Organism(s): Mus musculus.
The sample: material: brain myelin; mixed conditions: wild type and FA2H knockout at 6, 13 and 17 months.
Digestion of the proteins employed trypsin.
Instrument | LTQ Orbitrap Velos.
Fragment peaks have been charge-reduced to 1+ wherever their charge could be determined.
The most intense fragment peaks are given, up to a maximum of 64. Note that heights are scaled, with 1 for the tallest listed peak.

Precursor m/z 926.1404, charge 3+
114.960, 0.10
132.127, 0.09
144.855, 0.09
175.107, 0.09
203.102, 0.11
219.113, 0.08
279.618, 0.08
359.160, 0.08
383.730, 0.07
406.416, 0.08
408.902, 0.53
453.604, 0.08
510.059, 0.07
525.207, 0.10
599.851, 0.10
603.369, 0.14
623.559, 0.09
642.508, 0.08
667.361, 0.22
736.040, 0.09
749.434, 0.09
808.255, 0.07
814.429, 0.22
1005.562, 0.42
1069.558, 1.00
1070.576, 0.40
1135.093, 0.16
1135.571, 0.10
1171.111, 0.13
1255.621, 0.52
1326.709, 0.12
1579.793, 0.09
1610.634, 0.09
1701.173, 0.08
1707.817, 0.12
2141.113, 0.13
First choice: TTSFAESC(+71.04)K(+229.16)PVQQPSAFGSM(+15.99)K(+229.16)
Confidence: highly likely
PTMs: propionamide on C8, a TMT 6/10/11-plex tag on K9, oxidation on M20 and a TMT 6/10/11-plex tag on K21; Precursor mass error: +0.6 ppm; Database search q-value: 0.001; Source protein: Glycogen synthase kinase-3 beta (Gsk3b, Q9WV60); Protein positions: 7-27; Residues whose order the peaks leave open: S3-A5, S7-K9, P10-Q12, P14-A16, G18-K21
Explained peaks:
mz,ion
175.107,a2
203.102,b2
219.113,int FA
603.369,y4-CH4SO
667.361,y4
814.429,y5
1005.562,y8-CH4SO
1069.558,y8
1070.576,y15(2+)
1135.093,y16(2+)
1255.621,b9
1579.793,b12